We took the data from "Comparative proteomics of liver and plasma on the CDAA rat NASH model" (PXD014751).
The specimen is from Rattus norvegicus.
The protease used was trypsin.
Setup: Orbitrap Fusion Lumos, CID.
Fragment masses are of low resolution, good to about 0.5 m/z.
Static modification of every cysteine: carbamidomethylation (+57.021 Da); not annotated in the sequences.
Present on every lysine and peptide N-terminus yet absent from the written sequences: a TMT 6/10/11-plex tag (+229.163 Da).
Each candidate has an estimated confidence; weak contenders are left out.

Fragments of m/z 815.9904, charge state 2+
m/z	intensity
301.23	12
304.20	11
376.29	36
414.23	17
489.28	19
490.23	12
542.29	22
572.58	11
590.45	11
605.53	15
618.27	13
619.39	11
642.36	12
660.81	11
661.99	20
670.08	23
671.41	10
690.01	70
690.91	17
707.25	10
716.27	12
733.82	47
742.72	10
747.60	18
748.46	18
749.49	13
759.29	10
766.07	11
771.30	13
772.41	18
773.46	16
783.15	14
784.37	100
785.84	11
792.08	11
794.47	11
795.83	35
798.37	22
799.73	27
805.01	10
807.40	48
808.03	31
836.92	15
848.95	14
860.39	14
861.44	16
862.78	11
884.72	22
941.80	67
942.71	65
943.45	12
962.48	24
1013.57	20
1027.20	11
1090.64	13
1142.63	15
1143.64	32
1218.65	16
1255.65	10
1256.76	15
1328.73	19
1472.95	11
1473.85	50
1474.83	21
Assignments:
* 376.29 = y1 +K
* 489.28 = y2 +L
* 618.27 = y3 +E
* 747.60 = y4 +E
* 860.39 = y5 +L
* 301.23 = b1 +A
* 414.23 = b2 +L
* 542.29 = b3 +Q
* 771.30 = b5 +QT
* 884.72 = b6 +L
* 1013.57 = b7 +E
* 1142.63 = b8 +E
* 1255.65 = b9 +L
* 642.36 = a4
* 807.40 = p-H2O^2
Proposed peptide: ALQQTLEELK
Est. probability: 99%
Intensity explained: 21%; Bonds covered: 8 of 9; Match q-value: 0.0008; From protein: Nuclear mitotic apparatus protein 1 (Numa1, F1LW91); Protein positions: 1069-1078; Organism: Rattus norvegicus; Neutral mass: 1629.966 Da; Order not shown by the fragments: Q4-T5